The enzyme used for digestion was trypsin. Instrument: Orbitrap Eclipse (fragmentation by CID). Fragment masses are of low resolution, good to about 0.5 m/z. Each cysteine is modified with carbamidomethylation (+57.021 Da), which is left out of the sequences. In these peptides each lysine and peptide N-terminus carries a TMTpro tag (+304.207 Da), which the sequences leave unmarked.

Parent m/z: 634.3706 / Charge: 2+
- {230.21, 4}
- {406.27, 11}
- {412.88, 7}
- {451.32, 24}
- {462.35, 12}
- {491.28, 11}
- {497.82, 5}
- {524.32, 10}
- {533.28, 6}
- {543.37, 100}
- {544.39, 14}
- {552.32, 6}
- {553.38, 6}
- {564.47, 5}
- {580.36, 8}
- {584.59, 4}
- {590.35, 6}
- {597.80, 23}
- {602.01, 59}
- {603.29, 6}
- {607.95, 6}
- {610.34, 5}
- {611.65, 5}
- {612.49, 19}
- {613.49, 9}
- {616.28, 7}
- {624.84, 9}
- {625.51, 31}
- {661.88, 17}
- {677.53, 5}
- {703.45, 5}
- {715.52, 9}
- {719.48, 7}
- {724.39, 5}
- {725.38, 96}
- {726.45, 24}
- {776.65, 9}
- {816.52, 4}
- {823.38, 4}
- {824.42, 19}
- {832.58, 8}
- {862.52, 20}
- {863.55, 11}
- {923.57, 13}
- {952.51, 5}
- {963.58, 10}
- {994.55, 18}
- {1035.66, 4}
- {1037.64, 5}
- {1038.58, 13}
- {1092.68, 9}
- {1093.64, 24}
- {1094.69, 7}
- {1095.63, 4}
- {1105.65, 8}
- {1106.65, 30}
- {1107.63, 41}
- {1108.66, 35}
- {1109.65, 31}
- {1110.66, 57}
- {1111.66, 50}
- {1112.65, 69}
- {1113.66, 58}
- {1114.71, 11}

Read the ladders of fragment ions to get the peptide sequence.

For the precursor at m/z 634.3706 in charge state 2+, the neutral mass is 1266.727 Da.

Series: y; read from: C-terminus; start: water plus a proton (19.018):
y? 543.37: +524.35 = a gap that this step does not resolve
y? 715.52: +172.15 = maybe A + T, or D + G; order not shown
y? 862.52: +147.00 = F
From the last y ion up to MH+: 405.21 = T with the terminal +304.21

Reading from the N-terminal end, the b series starts at a proton (1.007):
b1 406.27: +405.26 = T with the terminal +304.21
b2 553.38: +147.11 = F
b3 610.34: +56.96 = G
b4 725.38: +115.04 = D
b5 824.42: +99.04 = V
b6 923.57: +99.15 = V
b7 994.55: +70.98 = A
b8 1093.64: +99.09 = V
Last b ion to whole peptide (MH+, less water): 156.08 = R

The sequence assigned to this spectrum is TFGDVVAVR, and its computed mass is 1266.726 Da.

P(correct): 99%
Interpreted peaks: {"y5": 543.37, "b4": 725.38, "p-H2O^2": 625.51, "b8": 1093.64, "b4 13C": 726.45, "y8": 862.52, "b5": 824.42, "b7": 994.55, "y5 13C": 544.39, "b6": 923.57, "b1": 406.27, "y8 13C": 863.55, "y7": 715.52, "b8 13C": 1094.69, "b2": 553.38, "b3": 610.34}